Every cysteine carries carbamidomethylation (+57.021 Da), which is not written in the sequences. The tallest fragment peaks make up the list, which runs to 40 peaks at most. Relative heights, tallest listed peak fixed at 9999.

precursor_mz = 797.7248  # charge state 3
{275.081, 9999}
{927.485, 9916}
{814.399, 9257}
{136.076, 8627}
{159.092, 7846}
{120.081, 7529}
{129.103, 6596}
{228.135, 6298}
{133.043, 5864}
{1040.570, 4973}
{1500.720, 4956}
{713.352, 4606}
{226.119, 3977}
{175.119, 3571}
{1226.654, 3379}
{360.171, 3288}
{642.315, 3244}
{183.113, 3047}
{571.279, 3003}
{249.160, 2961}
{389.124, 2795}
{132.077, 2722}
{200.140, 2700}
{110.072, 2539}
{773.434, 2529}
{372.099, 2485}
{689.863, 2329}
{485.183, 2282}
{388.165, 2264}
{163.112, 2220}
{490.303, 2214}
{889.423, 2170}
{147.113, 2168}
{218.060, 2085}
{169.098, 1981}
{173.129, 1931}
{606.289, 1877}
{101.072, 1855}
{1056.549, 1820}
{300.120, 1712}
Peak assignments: 175.12 = y(1) +R; 571.28 = y(4) +HCV; 642.32 = y(5) +A; 713.35 = y(6) +A; 814.40 = y(7) +T; 927.49 = y(8) +L; 1040.57 = y(9) +I; 1226.65 = y(10) +W; 1500.72 = y(13) +GGC; 228.14 = b(2) +IN; 388.17 = b(3) +C; 485.18 = b(5)-NH3; 200.14 = a(2); 360.17 = a(3); 218.06 = int(CG); 275.08 = int(NC); 389.12 = int(NCGG); 110.07 = imm H; 133.04 = imm C(cam); 136.08 = imm Y; 159.09 = imm W
Candidate: INCGGIYIGGCWILTAAHCVR (confident)
Modified residues: only the fixed ones
Chemical formula: C104H163N31O28S3
Calculated mass: 2390.1446 Da
Mass error: +3.3 ppm
Share of listed intensity explained: 66%
Backbone bonds with an ion: 11 of 20
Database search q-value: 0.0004
Protein: Complement factor I (CFI, A0A9L0RE17)
Location: 452-472
Taxon: Equus caballus
Neutral mass: 2390.153 Da

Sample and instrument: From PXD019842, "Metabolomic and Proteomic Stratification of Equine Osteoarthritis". Species sampled: Equus caballus. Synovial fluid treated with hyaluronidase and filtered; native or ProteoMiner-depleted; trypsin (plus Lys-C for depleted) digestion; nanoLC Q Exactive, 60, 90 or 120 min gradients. Recorded for this sample: material: synovial fluid; extract: native (no depletion). Proteins were digested with trypsin. The instrument was Q Exactive.